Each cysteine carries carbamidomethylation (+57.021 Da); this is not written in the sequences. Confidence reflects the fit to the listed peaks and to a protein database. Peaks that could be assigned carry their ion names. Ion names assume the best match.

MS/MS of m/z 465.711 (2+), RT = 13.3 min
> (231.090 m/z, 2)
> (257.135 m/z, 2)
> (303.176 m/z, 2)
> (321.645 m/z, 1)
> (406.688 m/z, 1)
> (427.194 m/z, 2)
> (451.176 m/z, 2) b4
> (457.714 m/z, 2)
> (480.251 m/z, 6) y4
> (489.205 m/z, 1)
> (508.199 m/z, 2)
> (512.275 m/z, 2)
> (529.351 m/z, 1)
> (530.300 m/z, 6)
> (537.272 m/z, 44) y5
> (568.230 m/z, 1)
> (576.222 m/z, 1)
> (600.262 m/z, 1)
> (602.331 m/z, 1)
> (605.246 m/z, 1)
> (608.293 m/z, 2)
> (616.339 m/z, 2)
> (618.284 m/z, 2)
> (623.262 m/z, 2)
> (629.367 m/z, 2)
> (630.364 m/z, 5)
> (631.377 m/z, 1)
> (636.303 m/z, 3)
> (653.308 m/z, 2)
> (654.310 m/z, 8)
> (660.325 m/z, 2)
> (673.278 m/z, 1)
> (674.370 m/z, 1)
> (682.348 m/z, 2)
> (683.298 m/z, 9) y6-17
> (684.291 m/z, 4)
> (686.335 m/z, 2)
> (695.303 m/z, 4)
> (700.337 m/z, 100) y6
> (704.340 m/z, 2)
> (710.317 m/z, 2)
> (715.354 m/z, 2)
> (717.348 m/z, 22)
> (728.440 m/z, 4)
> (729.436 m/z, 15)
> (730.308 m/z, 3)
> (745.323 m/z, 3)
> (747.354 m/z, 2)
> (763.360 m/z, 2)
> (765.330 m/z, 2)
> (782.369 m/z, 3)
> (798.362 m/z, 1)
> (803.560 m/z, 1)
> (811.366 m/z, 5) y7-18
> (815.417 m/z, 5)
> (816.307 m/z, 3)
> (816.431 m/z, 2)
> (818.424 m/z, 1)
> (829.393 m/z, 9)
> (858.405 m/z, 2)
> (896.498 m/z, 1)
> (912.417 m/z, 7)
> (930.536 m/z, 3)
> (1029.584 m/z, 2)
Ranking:
  TEYGFASR [very likely]
Calculated mass: 929.4243 Da
Cleavages seen: 3 of 7
Organism: Periconia digitata
Termini: one end was not made by the enzyme

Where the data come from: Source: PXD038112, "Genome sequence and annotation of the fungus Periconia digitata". Taxon: Periconia digitata. Experimental condition: strain: Y3 (CNCM I-4278); material: mycelium. Proteolytic enzyme: trypsin. Note that the instrument was timsTOF Pro.